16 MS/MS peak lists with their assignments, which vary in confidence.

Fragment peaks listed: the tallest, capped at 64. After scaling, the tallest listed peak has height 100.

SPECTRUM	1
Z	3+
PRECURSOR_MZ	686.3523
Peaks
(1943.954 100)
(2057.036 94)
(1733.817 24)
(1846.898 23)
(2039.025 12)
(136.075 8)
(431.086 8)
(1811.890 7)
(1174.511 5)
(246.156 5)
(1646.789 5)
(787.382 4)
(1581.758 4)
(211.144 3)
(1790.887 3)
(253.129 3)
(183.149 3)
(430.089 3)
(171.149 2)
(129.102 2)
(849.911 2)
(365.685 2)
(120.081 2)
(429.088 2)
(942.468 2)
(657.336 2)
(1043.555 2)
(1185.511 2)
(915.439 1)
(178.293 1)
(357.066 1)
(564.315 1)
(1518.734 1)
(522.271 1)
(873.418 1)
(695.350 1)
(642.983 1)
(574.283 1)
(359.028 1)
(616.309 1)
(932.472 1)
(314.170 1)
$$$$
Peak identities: 1943.954 (y(17)); 2057.036 (p); 1733.817 (y(15)); 1846.898 (y(16)); 1811.890 (b(16)); 246.156 (y(2)); 1646.789 (y(14)); 787.382 (y(7)); 211.144 (b(2)); 183.149 (a(2)); 365.685 (y(6)^2); 120.081 (F immonium); 915.439 (y(8)); 1518.734 (y(13)); 522.271 (y(4)); 695.350 (y(12)^2); 616.309 (y(16)^3); 932.472 (b(8))
Interpretation: IPLSQEEIPLQGHAFEAR, carrying a sodium ion in place of a proton (+21.982 Da) at an undetermined site
Match probability: 0.90
Source protein: Methylcrotonoyl-CoA carboxylase subunit alpha, mitochondrial (Mccc1, Q99MR8)
Taxon: Mus musculus

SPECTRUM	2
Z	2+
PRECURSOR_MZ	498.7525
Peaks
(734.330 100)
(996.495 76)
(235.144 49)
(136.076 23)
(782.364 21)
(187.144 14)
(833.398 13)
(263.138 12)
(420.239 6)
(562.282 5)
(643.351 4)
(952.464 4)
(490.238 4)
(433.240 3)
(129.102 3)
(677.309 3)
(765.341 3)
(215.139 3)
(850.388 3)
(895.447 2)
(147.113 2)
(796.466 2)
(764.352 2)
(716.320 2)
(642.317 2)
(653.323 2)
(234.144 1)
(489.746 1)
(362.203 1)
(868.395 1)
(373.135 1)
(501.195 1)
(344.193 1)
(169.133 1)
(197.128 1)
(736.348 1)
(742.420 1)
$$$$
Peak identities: 996.495 (p); 782.364 (y(6)); 187.144 (a(2)); 490.238 (p-NH3^2); 129.102 (y(1)-H2O); 765.341 (y(6)-NH3); 215.139 (b(2)); 850.388 (b(7)); 895.447 (y(7)); 147.113 (y(1)); 764.352 (y(6)-H2O); 653.323 (y(5)); 489.746 (p-H2O^2); 197.128 (b(2)-H2O); 736.348 (b(6))
Interpretation: TIEELQNK plus a sodium ion in place of a proton (+21.982 Da), site not determined
Match probability: 0.75

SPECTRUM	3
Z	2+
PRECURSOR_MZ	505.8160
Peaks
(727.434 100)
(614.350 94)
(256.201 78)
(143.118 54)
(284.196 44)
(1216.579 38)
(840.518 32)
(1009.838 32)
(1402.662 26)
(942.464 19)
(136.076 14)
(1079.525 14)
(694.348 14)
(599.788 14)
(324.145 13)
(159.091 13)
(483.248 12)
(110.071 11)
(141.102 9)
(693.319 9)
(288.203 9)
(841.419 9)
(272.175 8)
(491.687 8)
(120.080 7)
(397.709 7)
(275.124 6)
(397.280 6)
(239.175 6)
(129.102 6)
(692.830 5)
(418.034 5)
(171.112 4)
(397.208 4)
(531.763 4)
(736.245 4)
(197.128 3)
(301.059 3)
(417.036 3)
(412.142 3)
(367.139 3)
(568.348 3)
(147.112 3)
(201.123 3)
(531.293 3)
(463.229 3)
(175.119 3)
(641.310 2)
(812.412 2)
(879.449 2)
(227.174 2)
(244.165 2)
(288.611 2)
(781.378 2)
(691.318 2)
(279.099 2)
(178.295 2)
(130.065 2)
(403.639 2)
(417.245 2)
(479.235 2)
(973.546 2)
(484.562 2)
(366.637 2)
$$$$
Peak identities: 727.434 (y(6)); 614.350 (y(5)); 256.201 (a(2)); 143.118 (a(1)); 284.196 (b(2)); 840.518 (y(7)); 397.280 (b(3)); 129.102 (y(1)-H2O); 171.112 (b(1)); 147.112 (y(1)); 227.174 (int(II))
Interpretation: [+57.0215]-IIIPEIQK
Match probability: 0.75

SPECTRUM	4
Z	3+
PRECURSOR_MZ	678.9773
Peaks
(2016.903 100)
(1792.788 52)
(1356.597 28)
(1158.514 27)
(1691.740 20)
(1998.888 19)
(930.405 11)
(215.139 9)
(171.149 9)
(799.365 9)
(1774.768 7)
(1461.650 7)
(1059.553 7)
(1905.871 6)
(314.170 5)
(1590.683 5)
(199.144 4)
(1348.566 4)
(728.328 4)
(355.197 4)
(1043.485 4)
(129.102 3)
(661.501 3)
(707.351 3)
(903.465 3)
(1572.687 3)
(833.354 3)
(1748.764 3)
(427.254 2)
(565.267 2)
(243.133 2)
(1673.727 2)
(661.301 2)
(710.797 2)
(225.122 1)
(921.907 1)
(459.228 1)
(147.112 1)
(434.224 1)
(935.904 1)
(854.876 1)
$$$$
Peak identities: 1792.788 (y(15)); 1691.740 (y(14)); 215.139 (a(2)); 1774.768 (y(15)-H2O); 1461.650 (y(12)); 1905.871 (y(16)); 1590.683 (y(13)); 1348.566 (y(11)); 129.102 (y(1)-H2O); 1572.687 (y(13)-H2O); 243.133 (b(2)); 1673.727 (y(14)-H2O); 225.122 (b(2)-H2O); 147.112 (y(1))
Interpretation: ELTTEIDNNIEQISSYK + a calcium ion in place of two protons (+37.947 Da) (site open)
Match probability: 0.40

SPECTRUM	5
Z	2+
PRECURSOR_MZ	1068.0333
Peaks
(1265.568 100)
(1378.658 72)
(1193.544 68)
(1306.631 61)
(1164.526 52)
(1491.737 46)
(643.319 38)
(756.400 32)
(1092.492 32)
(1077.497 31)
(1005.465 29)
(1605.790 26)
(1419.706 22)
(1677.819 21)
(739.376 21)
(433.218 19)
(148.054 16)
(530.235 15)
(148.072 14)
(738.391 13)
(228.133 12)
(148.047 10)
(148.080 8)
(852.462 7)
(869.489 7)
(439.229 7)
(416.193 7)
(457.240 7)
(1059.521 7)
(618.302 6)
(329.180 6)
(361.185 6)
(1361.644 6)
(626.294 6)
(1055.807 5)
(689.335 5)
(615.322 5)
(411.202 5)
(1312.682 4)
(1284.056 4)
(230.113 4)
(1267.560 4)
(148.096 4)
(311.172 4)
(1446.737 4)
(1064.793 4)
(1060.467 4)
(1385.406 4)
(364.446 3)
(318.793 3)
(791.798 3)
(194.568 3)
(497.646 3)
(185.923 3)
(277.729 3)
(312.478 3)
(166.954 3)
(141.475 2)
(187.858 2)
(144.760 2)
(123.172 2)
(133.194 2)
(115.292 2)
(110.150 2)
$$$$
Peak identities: nothing assigned
Interpretation: unidentified

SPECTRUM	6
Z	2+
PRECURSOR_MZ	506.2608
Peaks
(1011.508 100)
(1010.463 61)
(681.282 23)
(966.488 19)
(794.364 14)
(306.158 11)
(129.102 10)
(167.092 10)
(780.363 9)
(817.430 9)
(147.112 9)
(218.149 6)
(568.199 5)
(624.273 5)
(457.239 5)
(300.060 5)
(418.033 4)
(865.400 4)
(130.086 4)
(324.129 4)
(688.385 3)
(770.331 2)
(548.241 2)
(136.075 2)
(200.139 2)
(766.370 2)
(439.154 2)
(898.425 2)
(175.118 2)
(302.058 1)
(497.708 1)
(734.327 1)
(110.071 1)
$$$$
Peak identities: 1011.508 (p); 681.282 (b(5)); 794.364 (b(6)); 129.102 (y(1)-H2O); 167.092 (a(1)); 817.430 (y(7)); 147.112 (y(1)); 218.149 (y(2)); 568.199 (b(4)); 865.400 (b(7)); 130.086 (y(1)-NH3); 324.129 (b(2)); 688.385 (y(6)); 200.139 (y(2)-H2O); 766.370 (a(6)); 439.154 (b(3)); 110.071 (H immonium)
Interpretation: [+57.0215]-HEDELLAK
Match probability: 0.45
Next best: H[+57.0215]EDELLAK, 0.25
The site of the modification is ambiguous.

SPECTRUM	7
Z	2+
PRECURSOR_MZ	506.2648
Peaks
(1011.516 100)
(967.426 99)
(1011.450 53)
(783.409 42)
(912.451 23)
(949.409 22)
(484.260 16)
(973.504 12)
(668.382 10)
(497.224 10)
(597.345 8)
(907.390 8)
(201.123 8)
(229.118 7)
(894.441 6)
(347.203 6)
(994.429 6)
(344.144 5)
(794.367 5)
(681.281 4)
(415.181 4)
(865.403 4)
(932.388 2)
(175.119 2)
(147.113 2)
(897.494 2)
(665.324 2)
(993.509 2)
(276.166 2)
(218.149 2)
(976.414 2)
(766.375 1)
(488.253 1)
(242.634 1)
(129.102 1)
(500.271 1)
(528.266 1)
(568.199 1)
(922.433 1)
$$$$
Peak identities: nothing assigned
Interpretation: unidentified

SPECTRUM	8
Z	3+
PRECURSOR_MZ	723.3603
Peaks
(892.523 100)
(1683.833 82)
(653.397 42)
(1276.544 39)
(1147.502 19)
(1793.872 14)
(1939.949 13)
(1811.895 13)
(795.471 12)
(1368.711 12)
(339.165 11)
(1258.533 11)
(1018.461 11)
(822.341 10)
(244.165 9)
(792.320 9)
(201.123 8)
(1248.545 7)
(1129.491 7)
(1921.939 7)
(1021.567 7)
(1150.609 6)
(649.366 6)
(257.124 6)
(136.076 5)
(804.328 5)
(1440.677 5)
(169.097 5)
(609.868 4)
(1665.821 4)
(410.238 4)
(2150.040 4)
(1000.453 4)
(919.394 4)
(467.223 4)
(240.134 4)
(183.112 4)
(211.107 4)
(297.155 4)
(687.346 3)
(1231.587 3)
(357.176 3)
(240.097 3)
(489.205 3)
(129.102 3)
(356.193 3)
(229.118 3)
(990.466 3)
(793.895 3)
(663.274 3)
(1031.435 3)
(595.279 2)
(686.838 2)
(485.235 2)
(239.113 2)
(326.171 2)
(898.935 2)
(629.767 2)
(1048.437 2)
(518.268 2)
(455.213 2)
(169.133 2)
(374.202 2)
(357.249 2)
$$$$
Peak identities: nothing assigned
Interpretation: no reliable match

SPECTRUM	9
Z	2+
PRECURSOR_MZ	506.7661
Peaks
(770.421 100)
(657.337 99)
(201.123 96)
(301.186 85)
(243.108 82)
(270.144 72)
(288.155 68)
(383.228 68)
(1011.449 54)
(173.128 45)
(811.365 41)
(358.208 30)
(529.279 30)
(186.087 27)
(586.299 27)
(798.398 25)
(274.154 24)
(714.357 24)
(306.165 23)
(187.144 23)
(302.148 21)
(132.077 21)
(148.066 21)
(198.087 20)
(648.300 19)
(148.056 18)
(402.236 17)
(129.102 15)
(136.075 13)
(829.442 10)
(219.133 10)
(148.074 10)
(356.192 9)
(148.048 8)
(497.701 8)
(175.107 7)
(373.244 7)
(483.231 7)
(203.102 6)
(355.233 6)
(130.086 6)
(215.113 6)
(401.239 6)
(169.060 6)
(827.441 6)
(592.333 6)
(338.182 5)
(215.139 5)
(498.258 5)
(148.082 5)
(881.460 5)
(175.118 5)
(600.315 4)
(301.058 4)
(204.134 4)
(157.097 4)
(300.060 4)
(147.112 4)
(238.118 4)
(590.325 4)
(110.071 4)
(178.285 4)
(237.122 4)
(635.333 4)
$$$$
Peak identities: 770.421 (y(8)); 657.337 (y(7)); 301.186 (y(3)); 243.108 (b(2)); 529.279 (y(5)); 129.102 (y(1)-H2O); 356.192 (b(3)); 130.086 (y(1)-NH3); 215.113 (a(2)); 338.182 (b(3)-H2O); 881.460 (y(9)-NH3); 600.315 (y(6)); 204.134 (y(2)); 147.112 (y(1))
Interpretation: [+57.0215]-GQIGAPMPGK
Match probability: 0.75

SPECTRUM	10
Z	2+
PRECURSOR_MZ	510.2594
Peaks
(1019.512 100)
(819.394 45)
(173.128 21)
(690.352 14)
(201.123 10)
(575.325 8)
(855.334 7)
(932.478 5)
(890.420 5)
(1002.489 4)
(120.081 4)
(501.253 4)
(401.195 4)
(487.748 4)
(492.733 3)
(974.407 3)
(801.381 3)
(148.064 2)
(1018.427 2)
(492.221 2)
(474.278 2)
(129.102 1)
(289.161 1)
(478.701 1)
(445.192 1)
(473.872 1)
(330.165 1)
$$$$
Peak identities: 1019.512 (p); 819.394 (y(6)); 173.128 (a(2)); 690.352 (y(5)); 201.123 (b(2)); 575.325 (y(4)); 932.478 (y(7)); 501.253 (p-H2O^2); 401.195 (y(6)-H2O^2); 801.381 (y(6)-H2O); 474.278 (y(3)); 289.161 (y(2)); 445.192 (b(4)); 330.165 (b(3))
Interpretation: SLEDTK[+57.0215]NR
Match probability: 0.90
Modifications: carbamidomethylation on K6
Chemical formula: C40H70N14O17
Cleavages seen: 6 of 7
Source protein: Keratin, type I cytoskeletal 9 (KRT9, P35527)
Taxon: Homo sapiens

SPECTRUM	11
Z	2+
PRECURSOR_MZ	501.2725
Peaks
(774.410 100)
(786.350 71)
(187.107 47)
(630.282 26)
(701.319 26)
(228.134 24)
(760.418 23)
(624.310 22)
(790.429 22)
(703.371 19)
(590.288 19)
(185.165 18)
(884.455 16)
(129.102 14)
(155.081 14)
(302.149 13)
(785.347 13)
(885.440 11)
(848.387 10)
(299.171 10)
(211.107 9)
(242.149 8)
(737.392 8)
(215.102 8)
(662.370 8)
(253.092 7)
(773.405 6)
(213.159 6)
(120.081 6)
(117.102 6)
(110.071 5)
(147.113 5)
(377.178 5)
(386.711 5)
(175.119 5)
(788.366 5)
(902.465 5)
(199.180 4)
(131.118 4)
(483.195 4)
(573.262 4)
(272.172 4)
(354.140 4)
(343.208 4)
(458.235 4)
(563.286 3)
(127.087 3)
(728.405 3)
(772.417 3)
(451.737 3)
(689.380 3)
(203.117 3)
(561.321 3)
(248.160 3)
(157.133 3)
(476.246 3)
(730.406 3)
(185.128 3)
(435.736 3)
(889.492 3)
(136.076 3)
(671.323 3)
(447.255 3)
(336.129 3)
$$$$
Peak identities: 774.410 (y(7)); 228.134 (b(2)); 703.371 (y(6)); 590.288 (y(5)); 884.455 (y(8)-H2O); 885.440 (y(8)-NH3); 299.171 (b(3)); 211.107 (b(2)-NH3); 377.178 (y(3)); 175.119 (y(1)); 902.465 (y(8)); 573.262 (y(5)-NH3); 458.235 (y(4)-H2O); 451.737 (y(8)^2); 476.246 (y(4))
Interpretation: VQAINVS[+27.9949]SR
Match probability: 0.45
Next best: VQAINVSS[+27.9949]R, 0.45
The site of the modification is ambiguous.
Source protein: EF-hand domain-containing protein D2 (Efhd2, Q9D8Y0)
Taxon: Mus musculus

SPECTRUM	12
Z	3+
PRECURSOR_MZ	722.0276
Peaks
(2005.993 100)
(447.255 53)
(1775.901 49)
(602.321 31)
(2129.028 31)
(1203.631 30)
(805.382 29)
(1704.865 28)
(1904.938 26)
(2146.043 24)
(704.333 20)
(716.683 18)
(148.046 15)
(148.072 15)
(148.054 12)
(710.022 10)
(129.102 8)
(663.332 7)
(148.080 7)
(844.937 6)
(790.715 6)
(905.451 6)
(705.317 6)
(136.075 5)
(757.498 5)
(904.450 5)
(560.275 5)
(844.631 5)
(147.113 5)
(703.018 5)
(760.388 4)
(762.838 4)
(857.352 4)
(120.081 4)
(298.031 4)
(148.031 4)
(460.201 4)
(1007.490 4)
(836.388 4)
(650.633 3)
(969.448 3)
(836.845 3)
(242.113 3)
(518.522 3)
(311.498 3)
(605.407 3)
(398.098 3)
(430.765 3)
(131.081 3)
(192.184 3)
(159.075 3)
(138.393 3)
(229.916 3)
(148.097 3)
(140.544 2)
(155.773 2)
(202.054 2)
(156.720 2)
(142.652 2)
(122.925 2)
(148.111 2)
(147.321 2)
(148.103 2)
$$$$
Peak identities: 2005.993 (y(18)); 1775.901 (y(16)); 805.382 (y(7)); 1704.865 (y(15)); 1904.938 (y(17)); 129.102 (y(1)-H2O); 905.451 (y(8) M+1); 904.450 (y(8)); 147.113 (y(1)); 703.018 (y(19)^3); 760.388 (y(13)^2); 120.081 (F immonium); 460.201 (b(5)); 242.113 (b(3)-H2O); 131.081 (a(2)); 159.075 (b(2))
Interpretation: GTTEANAWKSTLVGHDTFTK
Match probability: 0.90
Modifications: none
Chemical formula: C95H146N26O32
Cleavages seen: 9 of 19
Source protein: Streptavidin (P22629)
Taxon: Streptomyces avidinii

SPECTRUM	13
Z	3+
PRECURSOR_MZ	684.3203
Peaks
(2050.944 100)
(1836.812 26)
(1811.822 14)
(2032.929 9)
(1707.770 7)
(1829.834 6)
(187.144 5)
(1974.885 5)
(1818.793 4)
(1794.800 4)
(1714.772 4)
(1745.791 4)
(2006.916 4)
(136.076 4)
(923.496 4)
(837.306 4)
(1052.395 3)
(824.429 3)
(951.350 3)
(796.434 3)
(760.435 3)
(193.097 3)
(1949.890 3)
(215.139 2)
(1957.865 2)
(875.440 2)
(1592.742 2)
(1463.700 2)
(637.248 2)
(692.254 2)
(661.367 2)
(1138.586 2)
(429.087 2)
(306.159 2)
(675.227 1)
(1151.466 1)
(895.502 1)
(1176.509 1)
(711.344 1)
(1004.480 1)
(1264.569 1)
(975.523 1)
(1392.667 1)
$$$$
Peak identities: nothing assigned
Interpretation: no reliable match

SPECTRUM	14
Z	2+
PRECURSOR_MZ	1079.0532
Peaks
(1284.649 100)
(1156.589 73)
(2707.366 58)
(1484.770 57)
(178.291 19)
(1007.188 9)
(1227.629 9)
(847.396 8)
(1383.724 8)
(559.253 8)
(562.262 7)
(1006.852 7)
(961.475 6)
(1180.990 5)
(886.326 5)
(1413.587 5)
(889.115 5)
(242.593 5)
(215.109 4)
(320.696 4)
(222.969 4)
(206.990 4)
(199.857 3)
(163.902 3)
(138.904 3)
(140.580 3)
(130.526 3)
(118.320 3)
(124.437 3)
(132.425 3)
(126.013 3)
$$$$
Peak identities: 1284.649 (y(11)); 1484.770 (y(13)); 1383.724 (y(12))
Interpretation: SPSSVTLTVSRQNPPETNNK isolated at M+1
Match probability: 0.25

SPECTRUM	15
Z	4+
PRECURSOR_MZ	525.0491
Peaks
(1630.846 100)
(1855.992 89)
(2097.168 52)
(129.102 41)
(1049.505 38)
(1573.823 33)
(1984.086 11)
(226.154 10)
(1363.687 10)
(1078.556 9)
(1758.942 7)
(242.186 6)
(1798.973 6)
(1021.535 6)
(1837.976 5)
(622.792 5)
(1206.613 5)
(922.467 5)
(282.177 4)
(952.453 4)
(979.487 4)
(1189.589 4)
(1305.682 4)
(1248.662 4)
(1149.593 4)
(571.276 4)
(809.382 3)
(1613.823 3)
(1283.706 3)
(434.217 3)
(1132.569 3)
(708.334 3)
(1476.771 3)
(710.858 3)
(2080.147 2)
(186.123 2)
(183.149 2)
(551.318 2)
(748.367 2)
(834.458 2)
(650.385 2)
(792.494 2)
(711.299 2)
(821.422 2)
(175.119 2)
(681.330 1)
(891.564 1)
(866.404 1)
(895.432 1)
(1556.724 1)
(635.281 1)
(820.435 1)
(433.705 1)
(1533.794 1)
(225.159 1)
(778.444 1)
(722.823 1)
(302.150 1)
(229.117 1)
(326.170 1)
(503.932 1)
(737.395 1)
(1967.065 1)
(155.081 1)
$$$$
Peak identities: 1630.846 (y(13)); 1855.992 (y(15)); 2097.168 (p); 1984.086 (y(16)); 226.154 (int(KP)); 1078.556 (y(8)); 1758.942 (y(14)); 242.186 (b(2)); 1837.976 (y(15)-H2O); 1206.613 (y(9)); 979.487 (y(7)); 1189.589 (y(9)-NH3); 1305.682 (y(10)); 571.276 (y(4)); 1613.823 (y(13)-NH3); 434.217 (y(3)); 710.858 (y(11)^2); 551.318 (int(PKPID)); 650.385 (int(PKPIDV)); 792.494 (b(7)); 175.119 (y(1)); 891.564 (b(8)); 866.404 (y(6)); 433.705 (y(6)^2); 1533.794 (y(12)); 225.159 (b(2)-NH3); 229.117 (int(ID)); 326.170 (int(PID)); 1967.065 (y(16)-NH3)
Interpretation: LKPKPIDVQVITH[+57.0215]HMQR
Match probability: 0.45

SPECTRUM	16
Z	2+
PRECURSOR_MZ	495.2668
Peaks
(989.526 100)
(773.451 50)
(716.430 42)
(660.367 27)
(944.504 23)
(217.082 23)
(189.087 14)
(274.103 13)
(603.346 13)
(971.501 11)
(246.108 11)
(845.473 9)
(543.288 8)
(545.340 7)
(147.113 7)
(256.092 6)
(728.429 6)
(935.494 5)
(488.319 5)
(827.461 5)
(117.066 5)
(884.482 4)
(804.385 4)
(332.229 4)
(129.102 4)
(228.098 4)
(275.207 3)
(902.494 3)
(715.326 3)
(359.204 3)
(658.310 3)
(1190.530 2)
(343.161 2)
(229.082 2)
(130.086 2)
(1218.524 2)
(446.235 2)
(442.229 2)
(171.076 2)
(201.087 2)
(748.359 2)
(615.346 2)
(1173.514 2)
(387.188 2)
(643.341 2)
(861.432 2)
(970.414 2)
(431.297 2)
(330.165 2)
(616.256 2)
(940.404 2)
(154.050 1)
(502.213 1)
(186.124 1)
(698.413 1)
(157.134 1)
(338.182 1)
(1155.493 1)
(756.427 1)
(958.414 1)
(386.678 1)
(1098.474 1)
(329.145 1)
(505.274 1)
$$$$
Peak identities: 989.526 (p); 716.430 (y(6)); 274.103 (b(2)); 603.346 (y(5)); 246.108 (a(2)); 845.473 (y(7)); 147.113 (y(1)); 256.092 (b(2)-H2O); 488.319 (y(4)); 827.461 (y(7)-H2O); 117.066 (a(1)); 129.102 (y(1)-H2O); 275.207 (y(2)); 715.326 (b(6)); 343.161 (int(IDN)); 130.086 (y(1)-NH3); 442.229 (int(IDNV)); 387.188 (b(3)); 616.256 (b(5)); 502.213 (b(4)); 698.413 (y(6)-H2O); 329.145 (int(DNV))
Interpretation: [+57.0215]-SEIDNVKK
Match probability: 0.40
Next best: SE[+57.0215]IDNVKK, 0.20; SEID[+57.0215]NVKK, 0.05
The site of the modification is ambiguous.

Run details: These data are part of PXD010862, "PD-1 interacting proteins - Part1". Sample origin: Mus musculus. Cleaved with trypsin. Source instrument: Orbitrap Fusion Lumos. Where isotope peaks gave a fragment's charge, it was converted to its singly charged m/z.